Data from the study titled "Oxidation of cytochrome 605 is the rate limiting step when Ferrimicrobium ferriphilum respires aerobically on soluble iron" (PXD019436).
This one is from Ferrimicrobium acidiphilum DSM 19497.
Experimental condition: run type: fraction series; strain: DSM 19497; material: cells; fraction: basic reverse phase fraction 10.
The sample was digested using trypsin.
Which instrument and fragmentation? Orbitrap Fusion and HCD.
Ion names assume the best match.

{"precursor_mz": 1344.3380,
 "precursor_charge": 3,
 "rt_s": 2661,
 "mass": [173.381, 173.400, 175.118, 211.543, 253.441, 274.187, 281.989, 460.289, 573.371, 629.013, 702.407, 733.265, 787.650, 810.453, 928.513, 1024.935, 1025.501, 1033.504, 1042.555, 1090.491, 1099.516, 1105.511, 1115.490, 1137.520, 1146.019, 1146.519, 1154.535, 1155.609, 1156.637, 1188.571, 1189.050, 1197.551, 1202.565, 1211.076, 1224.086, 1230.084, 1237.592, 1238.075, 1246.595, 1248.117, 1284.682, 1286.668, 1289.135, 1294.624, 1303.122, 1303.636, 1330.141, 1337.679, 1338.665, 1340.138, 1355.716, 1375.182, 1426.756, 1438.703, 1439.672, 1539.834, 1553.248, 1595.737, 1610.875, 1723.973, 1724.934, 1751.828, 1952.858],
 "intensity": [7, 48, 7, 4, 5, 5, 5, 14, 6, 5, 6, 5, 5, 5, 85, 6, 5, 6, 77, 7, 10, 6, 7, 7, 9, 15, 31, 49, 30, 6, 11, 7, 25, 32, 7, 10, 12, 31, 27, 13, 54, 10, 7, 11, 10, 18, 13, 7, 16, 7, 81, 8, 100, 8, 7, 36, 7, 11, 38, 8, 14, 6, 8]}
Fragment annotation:
- 1426.76: y13
- 928.51: y8
- 1355.72: y12
- 1042.56: y9
- 1284.68: y11
- 1610.88: y15
- 1539.83: y14
- 1211.08: b21^2
- 1154.54: b20^2
- 1238.08: b22-NH3^2
- 1246.60: b22^2
- 1202.57: b21-NH3^2
- 1338.67: b24^2
- 1146.52: b20-NH3^2 M+1
- 460.29: y4
- 1330.14: b24-NH3^2
- 1237.59: b22-H2O^2
- 1595.74: b14
- 1294.62: b23-NH3^2
- 1303.12: b23^2
- 1146.02: b20-NH3^2
- 1723.97: y16
- 1952.86: b17
- 1438.70: b26^2
- 1090.49: b19^2
- 175.12: y1
- 702.41: y6
- 573.37: y5
- 274.19: y2
Likeliest peptide: VEQSLASIWHGEEENDQLNQLAIAAELNPEEISVVR (0.90)
Modifications: none
Theoretical neutral mass: 4029.9920 Da
Share of listed intensity explained: 69%
Bond coverage: 17 of 35
Source protein: NAD-specific glutamate dehydrogenase (gdhB, A0A0D8FYP6)
Neutral mass: 4029.992 Da
Residues the ladder does not order: V1-E14, N15-Q17, L18-N19, P29-E30, S33-V34